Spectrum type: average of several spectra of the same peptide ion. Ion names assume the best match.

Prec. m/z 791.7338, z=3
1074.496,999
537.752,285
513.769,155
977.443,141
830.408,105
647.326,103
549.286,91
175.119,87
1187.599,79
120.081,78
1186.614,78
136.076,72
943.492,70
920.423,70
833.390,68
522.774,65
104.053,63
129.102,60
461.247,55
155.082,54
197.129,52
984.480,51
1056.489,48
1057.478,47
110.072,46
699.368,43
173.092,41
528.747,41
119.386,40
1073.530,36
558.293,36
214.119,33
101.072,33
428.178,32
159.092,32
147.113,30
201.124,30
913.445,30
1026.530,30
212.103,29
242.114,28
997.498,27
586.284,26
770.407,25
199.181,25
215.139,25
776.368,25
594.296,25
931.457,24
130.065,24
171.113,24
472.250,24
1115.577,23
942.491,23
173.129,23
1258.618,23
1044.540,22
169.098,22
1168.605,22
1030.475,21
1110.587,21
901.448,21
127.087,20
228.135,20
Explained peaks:
175.119,y1 +R
461.247,y4 +GTQ
647.326,y5 +W
776.368,y6 +E
833.390,y7 +G
920.423,y8 +S
977.443,y9 +G
1074.496,y10 +P
537.752,y10^2+
594.296,y11^2+ +L
1258.618,y12 +A
214.119,b2 +VN
586.284,b5 +DKE
699.368,b6 +L
830.408,b7 +M
943.492,b8 +I
472.250,b8^2+
1044.540,b9 +T
522.774,b9^2+
1115.577,b10 +A
558.293,b10^2+
1186.614,b11 +A
1056.489,y10-H2O
1057.478,y10-NH3
528.747,y10-H2O^2+
1026.530,b9-H2O
513.769,b9-H2O^2+
549.286,b10-H2O^2+
1168.605,b11-H2O
127.087,internal-PG-CO
155.082,internal-PG
173.092,internal-TA
197.129,internal-IT-H2O
215.139,internal-IT
242.114,internal-PGS
428.178,internal-PGSGE
101.072,immonium Q
104.053,immonium M
159.092,immonium W
1187.599,b11 isotope
Putative peptide: VNDKELMITAALPGSGEWGTQR
Confidence: 0.99
Could also be: none
Elemental formula: C102H165N29O34S | Theoretical neutral mass: 2372.1794 Da | Source protein: tRNA pseudouridine synthase D (truD, Q57261) | Taxon: Escherichia coli

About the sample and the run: Taxonomy: Escherichia coli. Fragmentation technique: HCD.